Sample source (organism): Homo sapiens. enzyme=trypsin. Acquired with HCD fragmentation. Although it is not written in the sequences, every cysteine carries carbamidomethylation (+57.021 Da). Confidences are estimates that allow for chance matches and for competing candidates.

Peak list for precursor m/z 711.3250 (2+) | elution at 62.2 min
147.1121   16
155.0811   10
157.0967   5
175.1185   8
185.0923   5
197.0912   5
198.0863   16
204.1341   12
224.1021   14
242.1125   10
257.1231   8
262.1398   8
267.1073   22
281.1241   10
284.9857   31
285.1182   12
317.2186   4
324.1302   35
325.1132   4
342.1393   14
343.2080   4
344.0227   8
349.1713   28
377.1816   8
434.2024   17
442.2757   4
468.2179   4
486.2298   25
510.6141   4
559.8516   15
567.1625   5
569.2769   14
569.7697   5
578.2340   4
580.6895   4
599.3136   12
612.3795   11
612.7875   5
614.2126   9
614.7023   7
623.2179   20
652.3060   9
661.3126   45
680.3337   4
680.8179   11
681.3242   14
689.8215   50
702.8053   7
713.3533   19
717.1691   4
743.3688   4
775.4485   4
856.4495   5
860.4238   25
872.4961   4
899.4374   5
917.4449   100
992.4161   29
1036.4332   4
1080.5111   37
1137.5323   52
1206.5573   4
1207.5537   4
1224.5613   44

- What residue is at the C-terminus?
  The residue is lysine (K).

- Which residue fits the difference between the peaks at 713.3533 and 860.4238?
  The residue matching the gap of 147.0705 is phenylalanine (F), residue mass 147.0684.

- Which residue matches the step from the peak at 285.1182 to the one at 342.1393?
  The residue mass of glycine (G) is 57.0215, which matches the gap of 57.0211.

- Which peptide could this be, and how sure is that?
  [Carbamyl]-GPSGYGFNLHSDK (firm)

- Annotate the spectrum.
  {"y1": 147.1121, "internal-PS-CO": 157.0967, "internal-PS": 185.0923, "b2": 198.0863, "internal-PSG-H2O": 224.1021, "internal-PSG": 242.1125, "a3": 257.1231, "y2": 262.1398, "b3-H2O": 267.1073, "b3": 285.1182, "b4-H2O": 324.1302, "b4": 342.1393, "y3": 349.1713, "y4-H2O": 468.2179, "y4": 486.2298, "y10 2+": 569.2769, "y5": 599.3136, "y11 2+": 612.7875, "y12-H2O 2+": 652.3060, "y12 2+": 661.3126, "parent-NH3 2+": 702.8053, "y6": 713.3533, "y7": 860.4238, "y8-H2O": 899.4374, "y8": 917.4449, "y9": 1080.5111, "y10": 1137.5323, "y11-H2O": 1206.5573, "y11-H2O M+1": 1207.5537, "y11": 1224.5613}